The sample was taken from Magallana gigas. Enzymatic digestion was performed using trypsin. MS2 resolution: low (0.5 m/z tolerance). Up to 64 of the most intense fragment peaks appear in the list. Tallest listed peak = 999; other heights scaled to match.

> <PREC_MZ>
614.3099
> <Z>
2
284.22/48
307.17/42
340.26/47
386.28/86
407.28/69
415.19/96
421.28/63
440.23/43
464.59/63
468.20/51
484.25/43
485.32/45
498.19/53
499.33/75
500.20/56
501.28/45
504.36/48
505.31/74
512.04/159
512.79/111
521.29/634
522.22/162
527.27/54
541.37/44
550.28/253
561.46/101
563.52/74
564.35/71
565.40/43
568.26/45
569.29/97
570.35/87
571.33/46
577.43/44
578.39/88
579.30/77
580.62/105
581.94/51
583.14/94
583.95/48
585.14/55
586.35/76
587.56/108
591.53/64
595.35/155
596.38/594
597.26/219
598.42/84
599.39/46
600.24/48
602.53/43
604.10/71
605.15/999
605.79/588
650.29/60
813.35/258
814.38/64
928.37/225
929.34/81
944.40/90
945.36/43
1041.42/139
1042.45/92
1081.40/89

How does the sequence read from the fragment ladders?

Neutral mass 1226.605 Da (precursor m/z 614.3099, 2+).

Series: y; read from: C-terminus; start: water plus a proton (19.018):
y2 284.22: +265.20 = perhaps H + K/Q (order unknown)
y3 421.28: +137.06 = H
y4 522.22: +100.94 = T
y5 650.29: +128.07 = K/Q
y6 813.35: +163.06 = Y
y7 928.37: +115.02 = D
y8 1041.42: +113.05 = L/I
Remaining mass between the last y ion and MH+: 186.19 = perhaps W, or A + D, or E + G, or S + V (order unknown)

Reading the b ions from the N-terminus, with a proton (1.007) as the start:
b? 415.19: +414.18 = an open gap
b? 944.40: +529.21 = an open gap
b? 1081.40: +137.00 = H
From the final b ion to the full peptide (MH+, water subtracted): 128.20 = K/Q

Combined: <gap 186.19>LDY(K/Q)THH(K/Q). These steps give only the mass of each gap. Mass does not tell L from I, so L stands for either.

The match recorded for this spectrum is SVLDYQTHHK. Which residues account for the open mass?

186.19 Da is SV, whose residues add up to 186.100.
Total: 1226.604 Da calculated, 1226.605 Da from the precursor.

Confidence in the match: 0.99
Assignments: {"605.15": "prec-H2O++", "521.29": "y8++", "813.35": "y6", "550.28": "a5", "928.37": "y7", "522.22": "y4", "1041.42": "y8", "415.19": "b4", "1042.45": "y8 iso1", "944.40": "b8", "1081.40": "b9", "929.34": "y7 iso1", "407.28": "y6++", "814.38": "y6 iso1", "421.28": "y3", "650.29": "y5", "284.22": "y2", "945.36": "b8 iso1"}